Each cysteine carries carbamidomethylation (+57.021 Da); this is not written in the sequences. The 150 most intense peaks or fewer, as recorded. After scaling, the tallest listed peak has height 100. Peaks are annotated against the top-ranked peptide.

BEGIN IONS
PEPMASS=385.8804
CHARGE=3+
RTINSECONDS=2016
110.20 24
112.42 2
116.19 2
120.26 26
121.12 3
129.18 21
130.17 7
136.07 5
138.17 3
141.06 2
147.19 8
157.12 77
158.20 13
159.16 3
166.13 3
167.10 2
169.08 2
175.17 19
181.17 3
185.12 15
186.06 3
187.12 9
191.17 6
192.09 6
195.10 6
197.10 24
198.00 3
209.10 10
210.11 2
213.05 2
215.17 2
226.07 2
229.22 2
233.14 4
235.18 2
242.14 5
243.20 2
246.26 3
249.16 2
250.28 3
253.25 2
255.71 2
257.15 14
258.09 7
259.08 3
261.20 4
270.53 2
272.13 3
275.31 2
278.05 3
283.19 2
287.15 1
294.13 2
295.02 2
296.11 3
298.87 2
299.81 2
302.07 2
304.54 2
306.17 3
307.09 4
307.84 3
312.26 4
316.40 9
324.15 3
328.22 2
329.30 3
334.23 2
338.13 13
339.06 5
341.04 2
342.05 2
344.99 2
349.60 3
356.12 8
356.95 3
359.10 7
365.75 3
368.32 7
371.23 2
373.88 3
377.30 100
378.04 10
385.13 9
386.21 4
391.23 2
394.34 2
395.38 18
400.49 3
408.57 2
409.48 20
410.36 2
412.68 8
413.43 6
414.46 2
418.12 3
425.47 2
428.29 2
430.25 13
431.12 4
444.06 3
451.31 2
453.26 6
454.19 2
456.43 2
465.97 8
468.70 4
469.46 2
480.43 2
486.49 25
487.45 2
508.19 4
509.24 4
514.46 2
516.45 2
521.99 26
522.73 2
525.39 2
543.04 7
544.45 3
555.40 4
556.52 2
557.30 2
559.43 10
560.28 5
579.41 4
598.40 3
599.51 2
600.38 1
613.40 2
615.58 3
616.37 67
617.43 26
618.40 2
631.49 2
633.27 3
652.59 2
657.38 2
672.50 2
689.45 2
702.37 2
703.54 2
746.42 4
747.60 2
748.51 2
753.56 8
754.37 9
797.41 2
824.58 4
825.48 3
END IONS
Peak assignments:
110.20 → immonium H
157.12 → a2 or y1-H2O
175.17 → y1
185.12 → b2
377.30 → y7++
412.68 → y8++
430.25 → y4
431.12 → y4 13C
486.49 → y9++
559.43 → y5
616.37 → y6
617.43 → y6 13C
797.41 → b8
Call: ALFAHGEALAR (0.99)
Modifications: none
Precursor mass error: -0.2 ppm
Bond coverage: 8 of 10
Residues whose order the peaks leave open: A1-L2, L9-A10

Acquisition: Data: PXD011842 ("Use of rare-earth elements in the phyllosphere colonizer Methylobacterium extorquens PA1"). The material is from Methylorubrum extorquens PA1. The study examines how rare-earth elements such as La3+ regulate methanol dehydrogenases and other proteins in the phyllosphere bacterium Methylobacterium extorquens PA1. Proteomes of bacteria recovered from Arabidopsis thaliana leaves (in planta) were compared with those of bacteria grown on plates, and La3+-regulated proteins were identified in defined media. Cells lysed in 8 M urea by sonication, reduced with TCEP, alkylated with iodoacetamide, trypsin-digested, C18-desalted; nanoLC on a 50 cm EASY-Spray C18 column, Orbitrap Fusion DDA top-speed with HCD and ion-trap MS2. Conditions of this sample: strain: PA1; material: bacterial cells. enzyme=trypsin. Spectra were acquired by HCD fragmentation; the instrument was Orbitrap Fusion. Expect fragment mass errors of up to 0.5 m/z.